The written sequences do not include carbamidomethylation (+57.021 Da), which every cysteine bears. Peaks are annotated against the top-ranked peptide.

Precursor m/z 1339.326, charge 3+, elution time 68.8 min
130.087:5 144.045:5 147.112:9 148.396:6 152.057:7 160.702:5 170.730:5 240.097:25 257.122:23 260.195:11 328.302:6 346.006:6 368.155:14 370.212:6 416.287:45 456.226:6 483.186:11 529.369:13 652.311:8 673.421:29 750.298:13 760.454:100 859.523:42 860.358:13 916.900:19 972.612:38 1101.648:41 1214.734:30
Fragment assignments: 147.112 = y(1) +K, 260.195 = y(2) +L, 416.287 = y(4) +GV, 529.369 = y(5) +I, 673.421 = y(7) +GS, 760.454 = y(8) +S, 859.523 = y(9) +V, 972.612 = y(10) +L, 1101.648 = y(11) +E, 1214.734 = y(12) +L, 750.298 = b(6), 860.358 = b(14)++, 916.900 = b(15)++ +L, 130.087 = y(1)-NH3, 257.122 = QQ internal
Best hit: ANS(+79.97)HFIEEQQAQQQLIVEQQDEQLELVSGSIGVLK
How sure: very likely
Bond coverage: 13 of 34
Measured neutral mass: 4014.956 Da

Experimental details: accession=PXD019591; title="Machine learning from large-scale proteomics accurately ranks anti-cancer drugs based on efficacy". Source species: Homo sapiens. Sample conditions: material: cancer cell line. Peptides were produced with trypsin as the protease. The measurements were made on Q Exactive Plus.